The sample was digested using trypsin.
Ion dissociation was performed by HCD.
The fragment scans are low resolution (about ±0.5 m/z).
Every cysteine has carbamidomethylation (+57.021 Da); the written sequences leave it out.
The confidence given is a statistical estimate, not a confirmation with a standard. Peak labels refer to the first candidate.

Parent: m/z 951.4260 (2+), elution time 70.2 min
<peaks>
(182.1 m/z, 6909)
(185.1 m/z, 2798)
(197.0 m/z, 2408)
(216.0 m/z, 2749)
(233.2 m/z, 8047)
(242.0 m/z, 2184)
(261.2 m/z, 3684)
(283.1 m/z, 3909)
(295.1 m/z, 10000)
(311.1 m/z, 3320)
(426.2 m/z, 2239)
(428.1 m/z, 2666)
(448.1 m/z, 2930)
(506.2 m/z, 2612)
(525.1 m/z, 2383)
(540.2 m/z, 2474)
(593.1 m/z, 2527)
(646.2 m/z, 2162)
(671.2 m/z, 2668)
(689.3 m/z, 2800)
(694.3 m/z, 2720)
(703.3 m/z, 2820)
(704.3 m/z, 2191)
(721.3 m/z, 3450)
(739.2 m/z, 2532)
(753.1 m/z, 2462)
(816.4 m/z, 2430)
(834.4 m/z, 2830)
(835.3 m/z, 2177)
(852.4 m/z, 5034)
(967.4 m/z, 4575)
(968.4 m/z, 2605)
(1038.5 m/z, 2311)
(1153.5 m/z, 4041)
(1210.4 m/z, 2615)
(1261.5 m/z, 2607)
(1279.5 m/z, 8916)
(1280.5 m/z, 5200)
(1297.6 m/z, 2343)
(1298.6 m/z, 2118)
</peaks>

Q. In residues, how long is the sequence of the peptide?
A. It has 17 residues.

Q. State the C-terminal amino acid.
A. Tyrosine [Y].

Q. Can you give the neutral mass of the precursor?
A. 1900.837 Da, found by subtracting 1.00728 from the m/z and multiplying the difference by 2.

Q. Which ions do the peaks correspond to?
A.
m/z 182.1: y1
m/z 295.1: y2
m/z 506.2: b5-18
m/z 593.1: b6-18
m/z 721.3: b7-18
m/z 739.2: b7
m/z 834.4: b8-18
m/z 852.4: b8
m/z 967.4: b9
m/z 968.4: b9+i
m/z 1038.5: b10
m/z 1153.5: b11
m/z 1210.4: b12
m/z 1279.5: b13-18
m/z 1280.5: b13-18+i
m/z 1297.6: b13
m/z 1298.6: b13+i

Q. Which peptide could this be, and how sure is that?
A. YGTTTSQLDADGSYFLY - very high, 99%

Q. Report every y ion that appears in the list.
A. y1 and y2.